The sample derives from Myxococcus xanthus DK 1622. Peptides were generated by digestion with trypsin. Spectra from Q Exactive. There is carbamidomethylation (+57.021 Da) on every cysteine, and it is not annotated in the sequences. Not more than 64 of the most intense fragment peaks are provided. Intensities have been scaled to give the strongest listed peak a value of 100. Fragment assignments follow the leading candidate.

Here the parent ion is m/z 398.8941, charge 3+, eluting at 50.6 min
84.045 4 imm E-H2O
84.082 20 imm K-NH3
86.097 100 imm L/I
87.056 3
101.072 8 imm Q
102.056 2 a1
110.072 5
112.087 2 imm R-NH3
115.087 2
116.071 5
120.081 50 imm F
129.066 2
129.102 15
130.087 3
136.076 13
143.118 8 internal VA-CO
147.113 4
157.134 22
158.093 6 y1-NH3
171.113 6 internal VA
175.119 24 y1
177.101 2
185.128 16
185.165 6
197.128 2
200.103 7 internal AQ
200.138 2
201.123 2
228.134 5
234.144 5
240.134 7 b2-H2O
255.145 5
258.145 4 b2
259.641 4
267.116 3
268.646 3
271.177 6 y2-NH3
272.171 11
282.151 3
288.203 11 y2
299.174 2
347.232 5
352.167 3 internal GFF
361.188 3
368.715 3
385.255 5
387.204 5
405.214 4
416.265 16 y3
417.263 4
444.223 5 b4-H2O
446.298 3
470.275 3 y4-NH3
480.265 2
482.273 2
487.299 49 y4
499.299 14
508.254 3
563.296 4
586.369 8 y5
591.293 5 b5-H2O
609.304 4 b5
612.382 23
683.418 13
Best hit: EKGFFVAQLR - good / EKFGFVAQLR - speculative
Chemical formula: C56H87N15O14; Precursor error: +4.0 ppm; Explained intensity: 60%; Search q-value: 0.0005; Protein's organism: Myxococcus xanthus
Probably co-isolated: LAGGIPLR/2 at m/z 398.76, with b2 185.128, b4 299.174, y3 385.255, y6 612.382, y7 683.418